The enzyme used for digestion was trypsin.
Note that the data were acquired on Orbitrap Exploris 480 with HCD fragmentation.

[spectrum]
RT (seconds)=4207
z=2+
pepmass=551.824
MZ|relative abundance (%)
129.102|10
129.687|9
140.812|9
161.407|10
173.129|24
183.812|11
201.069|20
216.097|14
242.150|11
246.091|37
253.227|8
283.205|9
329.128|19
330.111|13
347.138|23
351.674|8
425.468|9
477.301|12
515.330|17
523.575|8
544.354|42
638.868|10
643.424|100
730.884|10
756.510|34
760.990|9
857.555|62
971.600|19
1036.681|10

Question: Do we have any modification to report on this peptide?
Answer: The answer is no.

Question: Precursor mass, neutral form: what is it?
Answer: Evaluating 2 × (m/z − 1.00728) gives 1101.633 Da.

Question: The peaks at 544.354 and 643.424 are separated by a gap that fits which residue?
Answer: The separation is 99.070, consistent with valine (V) at residue mass 99.068.

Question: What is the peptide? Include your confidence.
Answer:
1. MNTIVQLRK [0.99]

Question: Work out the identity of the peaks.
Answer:
129.102: y1-H2O
216.097: NT internal
242.150: QL internal
246.091: b2
329.128: b3-H2O
330.111: b3-NH3
347.138: b3
477.301: y8-H2O++
544.354: y4
643.424: y5
756.510: y6
857.555: y7
971.600: y8

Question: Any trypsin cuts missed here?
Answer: 1 (after R8).

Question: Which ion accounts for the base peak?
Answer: m/z: 643.424 | Ion: y5 | Description: the last 5 residues (VQLRK), charge 1+

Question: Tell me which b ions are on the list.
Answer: b2 and b3.